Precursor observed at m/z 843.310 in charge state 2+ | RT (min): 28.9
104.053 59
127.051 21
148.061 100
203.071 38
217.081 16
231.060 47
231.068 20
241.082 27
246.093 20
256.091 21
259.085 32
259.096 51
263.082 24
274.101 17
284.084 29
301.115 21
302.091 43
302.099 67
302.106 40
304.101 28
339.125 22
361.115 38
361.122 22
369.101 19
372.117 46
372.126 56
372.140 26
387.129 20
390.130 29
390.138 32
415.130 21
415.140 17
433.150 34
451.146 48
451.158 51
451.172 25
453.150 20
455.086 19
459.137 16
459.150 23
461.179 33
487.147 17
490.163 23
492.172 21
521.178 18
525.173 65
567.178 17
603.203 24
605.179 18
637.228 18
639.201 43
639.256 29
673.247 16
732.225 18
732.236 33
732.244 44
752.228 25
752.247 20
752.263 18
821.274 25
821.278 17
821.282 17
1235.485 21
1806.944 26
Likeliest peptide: EEMMNDAIDDAMGDE (0.99)
Monoisotopic mass: 1684.5903 Da; Share of listed intensity explained: 36%; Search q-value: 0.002; From protein: Charged multivesicular body protein 2a (CHMP2A, O43633); Taxon: Homo sapiens; Neutral mass: 1684.605 Da; Residues whose order the peaks leave open: N5-A7, D10-A11, M12-G13
Assigned peaks: [(104.05, "imm. M"), (148.06, "y1"), (241.08, "b2-H2O"), (259.10, "b2"), (263.08, "y2"), (301.12, "int(NDA)"), (302.10, "y3-H2O"), (304.10, "int(MGD)"), (361.12, "int(MND)"), (372.13, "b3-H2O"), (390.13, "b3"), (433.15, "y4-H2O"), (451.15, "y4"), (521.18, "b4"), (637.23, "y6"), (732.24, "b6-H2O"), (752.25, "y7"), (821.28, "b7"), (1235.49, "b11")]

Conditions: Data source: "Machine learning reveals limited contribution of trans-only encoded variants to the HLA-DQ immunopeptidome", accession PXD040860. Species of origin: Homo sapiens. Recorded for this sample: run type: fraction series; strain: IHW09063; material: HLA-homozygous B lymphoblastoid cells; medium: RPMI with 15% fetal bovine serum and sodium pyruvate; extract: HLA-DQ-bound peptides (SPVL3 antibody affinity eluate); fraction: RP-HPLC fraction 22. The peptides went into the measurement without being digested by a protease. Mass spectrometer: TripleTOF 5600.